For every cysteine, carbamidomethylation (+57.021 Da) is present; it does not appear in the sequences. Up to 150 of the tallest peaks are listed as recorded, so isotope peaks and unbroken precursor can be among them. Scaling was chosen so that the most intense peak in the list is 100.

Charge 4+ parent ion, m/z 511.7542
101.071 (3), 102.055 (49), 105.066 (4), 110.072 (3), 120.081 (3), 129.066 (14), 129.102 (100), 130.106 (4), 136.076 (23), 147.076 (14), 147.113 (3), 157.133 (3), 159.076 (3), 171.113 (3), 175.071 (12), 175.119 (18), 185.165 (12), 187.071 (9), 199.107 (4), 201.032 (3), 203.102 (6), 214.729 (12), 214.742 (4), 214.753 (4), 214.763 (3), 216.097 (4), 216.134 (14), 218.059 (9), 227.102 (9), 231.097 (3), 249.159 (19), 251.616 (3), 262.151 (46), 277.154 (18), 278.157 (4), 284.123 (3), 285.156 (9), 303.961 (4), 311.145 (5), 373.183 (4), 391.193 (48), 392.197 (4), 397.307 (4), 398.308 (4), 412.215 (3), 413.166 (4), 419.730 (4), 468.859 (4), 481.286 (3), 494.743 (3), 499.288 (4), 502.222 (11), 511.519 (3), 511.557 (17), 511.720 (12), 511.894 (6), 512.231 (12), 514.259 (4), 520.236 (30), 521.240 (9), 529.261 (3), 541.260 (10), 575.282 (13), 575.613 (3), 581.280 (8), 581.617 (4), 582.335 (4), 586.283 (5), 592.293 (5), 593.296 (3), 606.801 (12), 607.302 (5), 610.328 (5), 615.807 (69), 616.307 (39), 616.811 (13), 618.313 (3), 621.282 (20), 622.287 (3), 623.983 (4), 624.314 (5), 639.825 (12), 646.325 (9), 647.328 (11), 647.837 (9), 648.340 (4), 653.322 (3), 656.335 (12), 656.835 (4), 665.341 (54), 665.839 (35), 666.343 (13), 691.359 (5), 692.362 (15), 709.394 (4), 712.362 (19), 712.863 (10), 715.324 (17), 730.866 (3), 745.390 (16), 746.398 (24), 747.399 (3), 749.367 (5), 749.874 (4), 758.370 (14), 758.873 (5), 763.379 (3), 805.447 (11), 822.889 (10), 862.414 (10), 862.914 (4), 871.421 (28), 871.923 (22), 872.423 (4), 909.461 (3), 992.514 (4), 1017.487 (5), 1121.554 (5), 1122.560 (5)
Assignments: y1+ (175.119), y2+ (262.151), y3+ (391.193), y4+ (520.236), y5+ (621.282), y5++ (311.145), y9+ (1017.487), y11++ (615.807), y12++ (665.341), y14++ (758.370), y15++ (822.889), y16+++ (581.280), y17+++ (623.983), b2+ (175.071), b5+ (529.261), b6+ (586.283), b7+ (715.324), b9+ (871.421), b10++ (514.259), b14++ (712.362), y3-H2O+ (373.183), y4-H2O+ (502.222), y4-H2O++ (251.616), y11-H2O++ (606.801), y12-H2O++ (656.335), y14-H2O++ (749.367), y16-H2O++ (862.414), b3-H2O+ (285.156), b12-H2O++ (610.328), a2+ (147.076), EG-CO internal (159.076), LG internal (171.113), EG internal (187.071), PE-CO internal (199.107), ET-CO internal (203.102), SK internal (216.134), PE internal (227.102), ET internal (231.097), PEG internal (284.123), KPEG internal (412.215), PEGE internal (413.166), PEGEV internal (512.231), immonium E (102.055), y3+ isotope (392.197), y4+ isotope (521.240), y16+++ isotope (581.617), y11-H2O++ isotope (607.302), y11++ isotope (616.307), y11++ 2nd isotope (616.811), y5+ isotope (622.287), y17+++ isotope (624.314), y12-H2O++ isotope (656.835), y12++ isotope (665.839), y12++ 2nd isotope (666.343), b14++ isotope (712.863), y14-H2O++ isotope (749.874), y14++ isotope (758.873), y16-H2O++ isotope (862.914), b9+ isotope (872.423)
Potential peptides:
- SSKPEGEVGRPLGETEESR | 99%
Modified residues: none
Calculated monoisotopic mass: 2042.9869 Da
Precursor mass error: +0.4 ppm
Matched intensity: 59%
Neutral mass: 2042.988 Da

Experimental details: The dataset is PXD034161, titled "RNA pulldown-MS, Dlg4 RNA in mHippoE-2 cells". The sample comes from Mus musculus. Proteolysis: trypsin. Acquired on Q Exactive HF.